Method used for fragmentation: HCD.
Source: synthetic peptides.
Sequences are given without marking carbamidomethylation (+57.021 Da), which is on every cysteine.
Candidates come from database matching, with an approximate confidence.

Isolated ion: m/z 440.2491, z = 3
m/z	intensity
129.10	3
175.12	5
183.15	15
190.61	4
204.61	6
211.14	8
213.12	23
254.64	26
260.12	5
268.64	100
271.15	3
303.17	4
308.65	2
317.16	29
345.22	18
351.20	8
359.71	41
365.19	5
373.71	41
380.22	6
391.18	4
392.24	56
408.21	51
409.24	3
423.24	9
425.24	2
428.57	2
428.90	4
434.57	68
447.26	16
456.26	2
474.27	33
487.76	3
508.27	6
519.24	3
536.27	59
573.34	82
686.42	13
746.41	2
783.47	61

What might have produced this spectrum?
RNHQPIVEGLR
Est. probability: 0.99

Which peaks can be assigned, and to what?
268.64 (b4^2+), 573.34 (y5), 434.57 (precursor-17^3+), 783.47 (y7), 536.27 (b4), 392.24 (y7^2+), 408.21 (b3), 373.71 (b6^2+), 474.27 (y4), 317.16 (b5^2+), 345.22 (y3), 447.26 (y8-18^2+), 183.15 (internal PI-28), 686.42 (y6), 423.24 (b7^2+), 211.14 (internal PI), 508.27 (a4), 204.61 (b3^2+), 380.22 (a3), 365.19 (b6-17^2+), 260.12 (b4-17^2+), 175.12 (y1), 391.18 (b3-17), 487.76 (b8^2+), 271.15 (b2), 519.24 (b4-17), 746.41 (b6), 308.65 (b5-17^2+), 456.26 (y4-18)

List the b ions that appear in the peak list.
b2, b3, b4, b5, b6, b7 and b8.

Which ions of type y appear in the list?
y1, y3, y4, y5, y6 and y7.